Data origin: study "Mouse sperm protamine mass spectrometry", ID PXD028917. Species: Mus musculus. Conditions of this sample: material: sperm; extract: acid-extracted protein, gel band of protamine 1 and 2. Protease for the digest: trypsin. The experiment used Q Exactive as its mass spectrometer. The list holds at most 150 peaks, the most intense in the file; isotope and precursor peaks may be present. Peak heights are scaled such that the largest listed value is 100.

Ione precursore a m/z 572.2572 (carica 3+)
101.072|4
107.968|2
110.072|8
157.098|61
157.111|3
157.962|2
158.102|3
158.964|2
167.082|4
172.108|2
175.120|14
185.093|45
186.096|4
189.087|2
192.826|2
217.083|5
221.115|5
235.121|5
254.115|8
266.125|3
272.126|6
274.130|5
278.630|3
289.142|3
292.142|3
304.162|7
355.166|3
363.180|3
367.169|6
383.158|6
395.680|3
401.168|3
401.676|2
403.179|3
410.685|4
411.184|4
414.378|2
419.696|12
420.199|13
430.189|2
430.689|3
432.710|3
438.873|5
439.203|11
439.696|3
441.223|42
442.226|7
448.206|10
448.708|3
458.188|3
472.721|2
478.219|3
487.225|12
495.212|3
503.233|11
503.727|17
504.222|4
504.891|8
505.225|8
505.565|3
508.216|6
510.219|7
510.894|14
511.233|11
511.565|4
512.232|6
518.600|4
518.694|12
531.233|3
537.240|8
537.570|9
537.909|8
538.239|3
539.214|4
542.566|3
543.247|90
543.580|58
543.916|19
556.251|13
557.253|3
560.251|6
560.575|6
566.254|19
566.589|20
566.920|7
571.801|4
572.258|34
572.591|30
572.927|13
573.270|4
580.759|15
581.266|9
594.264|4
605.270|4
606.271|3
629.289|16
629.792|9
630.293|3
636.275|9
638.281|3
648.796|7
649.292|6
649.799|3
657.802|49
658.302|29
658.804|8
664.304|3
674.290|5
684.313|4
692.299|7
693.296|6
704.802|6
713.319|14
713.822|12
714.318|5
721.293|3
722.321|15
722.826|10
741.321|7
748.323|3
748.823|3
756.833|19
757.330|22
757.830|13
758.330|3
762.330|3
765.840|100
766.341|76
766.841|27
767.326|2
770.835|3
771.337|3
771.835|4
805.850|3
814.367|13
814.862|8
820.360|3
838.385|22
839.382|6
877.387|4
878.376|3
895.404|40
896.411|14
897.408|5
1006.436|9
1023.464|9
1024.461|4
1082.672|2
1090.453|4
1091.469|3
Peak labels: y1 (175.120) | y2 (304.162) | y3 (441.223) | y3^2 (221.115) | y4 (556.251) | y4^2 (278.630) | y5 (684.313) | y6 (741.321) | y7 (838.385) | y7^2 (419.696) | y8 (895.404) | y8^2 (448.206) | y9 (1023.464) | y10^2 (580.759) | y11^2 (629.289) | y12^2 (657.802) | y13^2 (722.321) | y14^2 (765.840) | y14^3 (510.894) | y15^2 (814.367) | y15^3 (543.247) | b2 (185.093) | b3 (272.126) | b4 (401.168) | b5 (458.188) | b7 (692.299) | b8 (820.360) | b8^2 (410.685) | b9 (877.387) | b15^2 (770.835) | y1-H2O (157.111) | y4-H2O (538.239) | y4-NH3 (539.214) | y8-NH3 (878.376) | y8-H2O^2 (439.203) | y8-NH3^2 (439.696) | y9-NH3 (1006.436) | y9-H2O^2 (503.233) | y9-NH3^2 (503.727) | y12-H2O^2 (648.796) | y13-H2O^2 (713.319) | y14-H2O^2 (756.833) | y14-NH3^2 (757.330) | y15-NH3^2 (805.850) | b2-H2O (167.082) | b3-H2O (254.115) | b4-H2O (383.158) | b6-H2O (537.240) | b7-H2O (674.290) | b8-H2O^2 (401.676) | b9-H2O^2 (430.189) | b9-NH3^2 (430.689) | a2 (157.098) | a7 (664.304) | precursor-H2O^3 (566.254) | precursor^3 (572.258) | int(SE-CO) (189.087) | int(SE) (217.083) | int(PH) (235.121) | int(HQ) (266.125) | int(GPH) (292.142) | int(PHQ) (363.180) | int(GPHQ) (420.199) | int(PSEGPH) (605.270) | immonium Q (101.072) | immonium H (110.072) | a2+i (158.102) | b2+i (186.096) | b8^2+i (411.184) | y3+i (442.226) | y8^2+i (448.708) | y14^3+i (511.233) | y14^3+2i (511.565) | y15^3+i (543.580) | y15^3+2i (543.916) | y4+i (557.253) | precursor-H2O^3+i (566.589) | precursor-H2O^3+2i (566.920) | precursor^3+i (572.591) | precursor^3+2i (572.927) | y10^2+i (581.266) | y11^2+i (629.792) | y11^2+2i (630.293) | y12-H2O^2+i (649.292) | y12-H2O^2+2i (649.799) | y12^2+i (658.302) | y12^2+2i (658.804) | y13-H2O^2+i (713.822) | y13-H2O^2+2i (714.318) | y13^2+i (722.826) | y14-NH3^2+i (757.830) | y14-NH3^2+2i (758.330) | y14^2+i (766.341) | y14^2+2i (766.841) | b15^2+i (771.337) | b15^2+2i (771.835) | y15^2+i (814.862) | y7+i (839.382) | y8+i (896.411) | y8+2i (897.408) | y9+i (1024.461)
Likeliest peptide: SPSEGPHQGPGQDHER
Certainty: firm
Modified residues: none
Share of listed intensity explained: 86%
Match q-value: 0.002
Protein's organism: Mus musculus
Neutral mass: 1713.750 Da